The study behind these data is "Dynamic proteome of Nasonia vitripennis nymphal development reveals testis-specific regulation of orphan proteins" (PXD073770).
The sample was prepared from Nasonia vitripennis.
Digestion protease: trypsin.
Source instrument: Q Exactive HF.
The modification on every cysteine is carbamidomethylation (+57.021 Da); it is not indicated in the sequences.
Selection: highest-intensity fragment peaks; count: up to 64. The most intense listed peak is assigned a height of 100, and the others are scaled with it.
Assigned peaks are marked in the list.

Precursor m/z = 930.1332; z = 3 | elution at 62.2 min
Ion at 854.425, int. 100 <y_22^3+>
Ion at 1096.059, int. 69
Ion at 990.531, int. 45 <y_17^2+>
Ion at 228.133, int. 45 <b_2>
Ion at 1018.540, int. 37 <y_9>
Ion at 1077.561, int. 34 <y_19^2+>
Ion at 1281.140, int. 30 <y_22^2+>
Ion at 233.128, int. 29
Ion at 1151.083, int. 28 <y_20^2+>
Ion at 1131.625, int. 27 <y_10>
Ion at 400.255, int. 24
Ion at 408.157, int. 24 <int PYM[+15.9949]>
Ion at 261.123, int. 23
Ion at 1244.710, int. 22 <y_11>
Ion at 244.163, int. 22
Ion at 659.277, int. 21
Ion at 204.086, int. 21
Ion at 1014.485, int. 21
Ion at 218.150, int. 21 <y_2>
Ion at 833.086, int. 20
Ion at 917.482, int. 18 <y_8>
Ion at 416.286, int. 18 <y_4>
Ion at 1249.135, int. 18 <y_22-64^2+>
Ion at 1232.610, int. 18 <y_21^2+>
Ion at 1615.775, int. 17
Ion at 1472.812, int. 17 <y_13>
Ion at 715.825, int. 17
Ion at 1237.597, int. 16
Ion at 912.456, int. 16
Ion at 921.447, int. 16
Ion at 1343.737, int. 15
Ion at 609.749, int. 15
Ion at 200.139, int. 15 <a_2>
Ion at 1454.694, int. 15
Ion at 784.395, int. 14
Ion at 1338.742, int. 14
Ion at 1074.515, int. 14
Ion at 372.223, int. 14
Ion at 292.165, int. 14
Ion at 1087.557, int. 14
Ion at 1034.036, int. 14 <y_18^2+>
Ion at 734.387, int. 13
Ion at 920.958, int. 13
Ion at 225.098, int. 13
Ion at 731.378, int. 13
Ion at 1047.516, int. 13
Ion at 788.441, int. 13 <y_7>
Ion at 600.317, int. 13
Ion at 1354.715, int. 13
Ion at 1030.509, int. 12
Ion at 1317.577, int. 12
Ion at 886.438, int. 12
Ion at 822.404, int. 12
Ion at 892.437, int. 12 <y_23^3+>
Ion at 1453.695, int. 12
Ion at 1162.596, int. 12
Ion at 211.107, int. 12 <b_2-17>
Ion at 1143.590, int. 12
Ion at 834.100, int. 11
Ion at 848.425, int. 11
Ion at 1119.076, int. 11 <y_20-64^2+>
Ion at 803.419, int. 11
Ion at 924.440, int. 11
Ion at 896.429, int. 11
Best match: INPYM[+15.9949]SSPCHIEVILTEKEDVVAK (confidence 99%)
Modified residues: oxidation on M5
Monoisotopic mass: 2787.3823 Da
Precursor mass error: -1.6 ppm
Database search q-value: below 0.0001
Organism: Nasonia vitripennis
Order not shown by the fragments: P8-I11, E12-V13, K18-D20, A23-K24